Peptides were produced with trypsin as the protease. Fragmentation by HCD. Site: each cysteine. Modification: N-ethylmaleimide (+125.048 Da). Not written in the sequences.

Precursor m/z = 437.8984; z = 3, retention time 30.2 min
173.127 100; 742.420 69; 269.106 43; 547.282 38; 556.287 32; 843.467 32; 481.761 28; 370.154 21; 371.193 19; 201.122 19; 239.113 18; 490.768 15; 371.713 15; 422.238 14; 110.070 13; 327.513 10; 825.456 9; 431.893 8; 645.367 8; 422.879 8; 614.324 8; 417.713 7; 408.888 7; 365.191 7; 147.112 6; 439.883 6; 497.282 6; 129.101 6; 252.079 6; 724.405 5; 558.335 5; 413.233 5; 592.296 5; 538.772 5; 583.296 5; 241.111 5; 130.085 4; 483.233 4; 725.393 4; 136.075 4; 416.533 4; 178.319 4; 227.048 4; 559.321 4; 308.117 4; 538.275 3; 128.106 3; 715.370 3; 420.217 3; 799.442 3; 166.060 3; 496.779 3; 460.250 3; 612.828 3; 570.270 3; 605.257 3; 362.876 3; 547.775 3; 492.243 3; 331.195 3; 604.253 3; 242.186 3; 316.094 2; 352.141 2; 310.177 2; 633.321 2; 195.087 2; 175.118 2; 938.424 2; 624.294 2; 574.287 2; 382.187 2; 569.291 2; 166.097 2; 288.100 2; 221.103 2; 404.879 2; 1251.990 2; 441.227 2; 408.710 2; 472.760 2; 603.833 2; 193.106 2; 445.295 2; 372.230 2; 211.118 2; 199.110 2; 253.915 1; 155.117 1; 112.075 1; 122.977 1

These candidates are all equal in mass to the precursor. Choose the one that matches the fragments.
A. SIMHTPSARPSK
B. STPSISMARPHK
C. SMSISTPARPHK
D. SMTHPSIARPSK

The answer is A, SIMHTPSARPSK.

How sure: 99%
Peak assignments:
173.13 a2
742.42 y7
269.11 internal-MH
547.28 y10-H2O++
556.29 y10++
843.47 y8
481.76 y9-H2O++
370.15 internal-MHT
371.19 y10+++
201.12 b2
239.11 internal-HT
490.77 y9++
371.71 y7++
422.24 y8++
110.07 H immonium
327.51 y9+++
825.46 y8-H2O
431.89 prec-H2O+++
645.37 y6
408.89 y11+++
147.11 y1
129.10 y1-H2O
724.41 y7-H2O
558.34 y5
413.23 y8-H2O++
583.30 b11++
241.11 internal-MH-CO
130.09 y1-NH3
725.39 y7-NH3
612.83 y11++
570.27 b5
547.78 y10-NH3++
331.20 y3
352.14 internal-MHT-H2O
574.29 b11-H2O++
221.10 internal-HT-H2O
211.12 internal-HT-CO